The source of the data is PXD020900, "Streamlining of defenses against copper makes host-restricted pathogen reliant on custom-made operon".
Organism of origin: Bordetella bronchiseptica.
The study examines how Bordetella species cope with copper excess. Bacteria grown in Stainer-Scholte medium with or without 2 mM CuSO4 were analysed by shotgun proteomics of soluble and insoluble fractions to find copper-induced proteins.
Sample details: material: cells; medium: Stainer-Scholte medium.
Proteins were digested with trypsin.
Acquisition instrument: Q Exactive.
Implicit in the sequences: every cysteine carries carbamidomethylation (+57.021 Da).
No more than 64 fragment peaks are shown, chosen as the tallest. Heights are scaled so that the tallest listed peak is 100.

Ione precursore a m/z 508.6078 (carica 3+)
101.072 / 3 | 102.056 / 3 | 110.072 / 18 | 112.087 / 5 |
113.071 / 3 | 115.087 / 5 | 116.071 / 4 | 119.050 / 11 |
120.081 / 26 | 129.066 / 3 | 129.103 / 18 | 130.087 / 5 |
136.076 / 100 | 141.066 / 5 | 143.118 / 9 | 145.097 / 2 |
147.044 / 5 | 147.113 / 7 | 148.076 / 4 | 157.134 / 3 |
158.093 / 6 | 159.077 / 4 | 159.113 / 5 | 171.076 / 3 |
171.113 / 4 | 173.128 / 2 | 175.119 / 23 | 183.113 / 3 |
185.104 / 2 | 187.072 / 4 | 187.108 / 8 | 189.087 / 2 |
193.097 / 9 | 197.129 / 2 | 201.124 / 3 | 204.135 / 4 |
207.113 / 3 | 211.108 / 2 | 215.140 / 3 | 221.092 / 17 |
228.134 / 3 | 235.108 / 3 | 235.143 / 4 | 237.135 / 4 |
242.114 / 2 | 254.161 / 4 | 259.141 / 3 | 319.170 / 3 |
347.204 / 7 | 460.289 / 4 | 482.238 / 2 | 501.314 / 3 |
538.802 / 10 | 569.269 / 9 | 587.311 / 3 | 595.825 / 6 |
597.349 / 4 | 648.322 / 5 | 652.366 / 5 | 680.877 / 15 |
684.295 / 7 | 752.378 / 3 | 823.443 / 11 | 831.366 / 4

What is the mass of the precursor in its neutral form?
1522.802 Da; that is (m/z − 1.00728) times 3.

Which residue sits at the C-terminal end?
R, that is, arginine.

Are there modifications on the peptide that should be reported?
None.

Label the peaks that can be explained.
175.119 (y1); 347.204 (y3); 460.289 (y4); 597.349 (y5); 823.443 (y7); 538.802 (y9++); 595.825 (y10++); 652.366 (y11++); 680.877 (y12++); 221.092 (b2); 158.093 (y1-NH3); 259.141 (y2-NH3); 587.311 (y10-NH3++); 193.097 (a2); 143.118 (int(GL-CO)); 171.113 (int(GL)); 228.134 (int(LN)); 254.161 (int(PR)); 102.056 (E immonium); 110.072 (H immonium); 112.087 (R-NH3 immonium); 136.076 (Y immonium)

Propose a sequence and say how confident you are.
YGLNPRPEHIATR (0.99)

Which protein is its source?
Ectoine dioxygenase (ectD, Q7WHJ0), residues 279 to 291.

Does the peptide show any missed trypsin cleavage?
No missed sites.

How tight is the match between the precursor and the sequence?
The theoretical value, m/z 508.6074, yields a relative error of +0.7 ppm.